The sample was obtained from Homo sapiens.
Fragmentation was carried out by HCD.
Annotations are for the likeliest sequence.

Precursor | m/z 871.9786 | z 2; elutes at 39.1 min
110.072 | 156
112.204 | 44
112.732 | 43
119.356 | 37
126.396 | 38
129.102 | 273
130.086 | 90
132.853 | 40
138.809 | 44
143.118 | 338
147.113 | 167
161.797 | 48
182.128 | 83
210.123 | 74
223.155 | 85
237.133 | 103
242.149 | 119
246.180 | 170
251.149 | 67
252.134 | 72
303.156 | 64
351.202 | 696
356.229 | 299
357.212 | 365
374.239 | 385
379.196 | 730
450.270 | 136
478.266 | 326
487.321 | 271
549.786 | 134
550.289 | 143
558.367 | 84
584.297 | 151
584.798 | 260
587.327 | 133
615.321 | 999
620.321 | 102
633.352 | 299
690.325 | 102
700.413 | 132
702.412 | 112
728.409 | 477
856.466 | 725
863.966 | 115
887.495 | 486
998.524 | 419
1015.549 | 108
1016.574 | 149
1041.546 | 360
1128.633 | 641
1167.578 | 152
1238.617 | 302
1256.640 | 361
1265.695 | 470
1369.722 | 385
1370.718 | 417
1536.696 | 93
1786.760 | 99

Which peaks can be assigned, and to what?
147.113 -> y1, 246.180 -> y2, 374.239 -> y3, 487.321 -> y4, 558.367 -> y5, 702.412 -> y7, 887.495 -> y9, 1015.549 -> y10, 1128.633 -> y11, 1265.695 -> y12, 633.352 -> y12++, 379.196 -> b4, 478.266 -> b5, 615.321 -> b6, 728.409 -> b7, 856.466 -> b8, 1041.546 -> b10, 549.786 -> b11++, 1256.640 -> b13, 1369.722 -> b14, 129.102 -> y1-H2O, 130.086 -> y1-NH3, 356.229 -> y3-H2O, 357.212 -> y3-NH3, 998.524 -> y10-NH3, 1167.578 -> b12-H2O, 584.297 -> b12-H2O++, 584.798 -> b12-NH3++, 1238.617 -> b13-H2O, 252.134 -> a3, 351.202 -> a4, 450.270 -> a5, 587.327 -> a6, 700.413 -> a7, 223.155 -> internal HL-CO, 237.133 -> internal VH, 242.149 -> internal LQ, 251.149 -> internal HL, 110.072 -> immonium H, 550.289 -> b11++ M+1, 1370.718 -> b14 M+1

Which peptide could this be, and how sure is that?
(pyro)-QPAVVHLQGQGSAIQVK
Est. probability: 99%